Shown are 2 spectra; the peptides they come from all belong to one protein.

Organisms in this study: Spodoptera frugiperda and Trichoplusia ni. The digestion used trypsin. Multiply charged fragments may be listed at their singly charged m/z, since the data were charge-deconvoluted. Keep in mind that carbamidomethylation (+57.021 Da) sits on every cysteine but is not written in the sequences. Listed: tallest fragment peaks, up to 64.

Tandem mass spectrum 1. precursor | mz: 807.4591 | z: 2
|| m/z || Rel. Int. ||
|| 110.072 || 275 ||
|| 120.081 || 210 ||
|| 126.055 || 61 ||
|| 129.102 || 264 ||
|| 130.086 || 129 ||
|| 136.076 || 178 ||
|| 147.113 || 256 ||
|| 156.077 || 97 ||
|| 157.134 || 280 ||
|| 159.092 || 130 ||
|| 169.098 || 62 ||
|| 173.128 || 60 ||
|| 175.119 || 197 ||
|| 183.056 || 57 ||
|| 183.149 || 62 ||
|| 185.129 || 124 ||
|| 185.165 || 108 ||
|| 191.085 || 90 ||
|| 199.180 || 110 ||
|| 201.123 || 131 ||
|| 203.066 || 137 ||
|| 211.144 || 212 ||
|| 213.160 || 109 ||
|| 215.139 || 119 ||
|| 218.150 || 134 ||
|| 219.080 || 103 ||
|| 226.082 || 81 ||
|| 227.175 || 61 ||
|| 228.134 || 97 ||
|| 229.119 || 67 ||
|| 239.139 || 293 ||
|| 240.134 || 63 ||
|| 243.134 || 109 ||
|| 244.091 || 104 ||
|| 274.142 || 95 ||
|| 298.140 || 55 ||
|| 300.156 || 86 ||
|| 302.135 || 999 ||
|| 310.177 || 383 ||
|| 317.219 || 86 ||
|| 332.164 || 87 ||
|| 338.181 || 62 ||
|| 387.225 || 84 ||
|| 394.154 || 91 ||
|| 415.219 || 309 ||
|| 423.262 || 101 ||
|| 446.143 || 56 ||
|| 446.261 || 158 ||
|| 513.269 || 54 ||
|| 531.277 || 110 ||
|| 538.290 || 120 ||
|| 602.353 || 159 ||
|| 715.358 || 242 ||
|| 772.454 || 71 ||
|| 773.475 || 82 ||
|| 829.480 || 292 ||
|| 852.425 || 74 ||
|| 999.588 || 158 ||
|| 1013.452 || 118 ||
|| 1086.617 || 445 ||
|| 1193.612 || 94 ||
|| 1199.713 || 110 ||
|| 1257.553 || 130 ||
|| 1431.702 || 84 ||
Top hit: SDVLISGLGGLGVEVAK 99%
Assignments:
  129.102 y1-H2O
  130.086 y1-NH3
  147.113 y1
  201.123 y2-NH3
  203.066 b2
  218.150 y2
  228.134 int. GLG
  274.142 a3
  300.156 int. EVA
  302.135 b3
  317.219 y3
  387.225 a4
  415.219 b4
  446.261 y4
  602.353 y6
  772.454 y8
  829.480 y9
  999.588 y11
  1086.617 y12
  1199.713 y13

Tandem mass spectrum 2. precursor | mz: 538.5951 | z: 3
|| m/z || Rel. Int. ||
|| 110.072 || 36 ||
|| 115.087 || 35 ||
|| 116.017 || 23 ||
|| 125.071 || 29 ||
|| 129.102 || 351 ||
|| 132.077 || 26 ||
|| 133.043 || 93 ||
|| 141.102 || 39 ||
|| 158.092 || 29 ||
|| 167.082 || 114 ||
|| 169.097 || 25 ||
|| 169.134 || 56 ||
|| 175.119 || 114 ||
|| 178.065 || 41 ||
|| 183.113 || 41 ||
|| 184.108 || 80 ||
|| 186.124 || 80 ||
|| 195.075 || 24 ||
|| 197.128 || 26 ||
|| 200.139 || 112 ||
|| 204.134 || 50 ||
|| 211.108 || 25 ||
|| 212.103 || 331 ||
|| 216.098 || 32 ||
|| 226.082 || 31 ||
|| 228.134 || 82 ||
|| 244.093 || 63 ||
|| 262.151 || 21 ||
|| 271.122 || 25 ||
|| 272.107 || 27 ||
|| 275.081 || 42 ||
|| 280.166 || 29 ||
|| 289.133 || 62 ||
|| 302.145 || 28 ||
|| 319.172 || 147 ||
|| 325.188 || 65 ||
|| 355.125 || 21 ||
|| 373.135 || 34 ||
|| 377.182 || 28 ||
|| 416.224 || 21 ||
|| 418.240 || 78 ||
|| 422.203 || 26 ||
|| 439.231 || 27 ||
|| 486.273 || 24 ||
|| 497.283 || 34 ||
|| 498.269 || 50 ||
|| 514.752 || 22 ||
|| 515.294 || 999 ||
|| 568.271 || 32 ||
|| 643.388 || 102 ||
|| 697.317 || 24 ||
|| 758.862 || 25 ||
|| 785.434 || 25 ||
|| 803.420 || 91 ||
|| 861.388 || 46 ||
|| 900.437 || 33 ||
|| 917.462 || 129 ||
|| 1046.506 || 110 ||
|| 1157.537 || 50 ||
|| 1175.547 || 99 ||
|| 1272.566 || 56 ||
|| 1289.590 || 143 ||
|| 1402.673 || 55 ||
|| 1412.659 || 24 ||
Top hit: PNLNEENCKPVGSR 99%
Assignments:
  133.043 immonium C(cam)
  158.092 y1-NH3
  169.134 int. PV-CO
  175.119 y1
  184.108 a2
  195.075 b2-NH3
  197.128 int. PV
  200.139 int. NL-CO
  212.103 b2
  216.098 int. NE-CO
  226.082 int. NE-H2O
  228.134 int. NL
  244.093 int. NE
  262.151 y2
  275.081 int. NC
  289.133 int. CK
  302.145 y3-NH3
  319.172 y3
  325.188 b3
  355.125 int. NEE-H2O
  373.135 int. NEE
  418.240 y4
  422.203 b4-NH3
  439.231 b4
  497.283 y5-H2O
  498.269 y5-NH3
  514.752 y9-H2O^2+
  515.294 y5
  568.271 b5
  643.388 y6
  697.317 b6
  758.862 y13^2+
  803.420 y7
  900.437 y8-NH3
  917.462 y8
  1046.506 y9
  1157.537 y10-H2O
  1175.547 y10
  1272.566 y11-NH3
  1289.590 y11
  1402.673 y12

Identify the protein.
E1 ubiquitin-activating enzyme (LOC118269427, A0A2H1X2R9, Spodoptera frugiperda).

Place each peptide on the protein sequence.
SDVLISGLGGLGVEVAK (66-82), PNLNEENCKPVGSR (427-440).

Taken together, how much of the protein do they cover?
The protein has 1040 residues and they cover 31 of them (3%).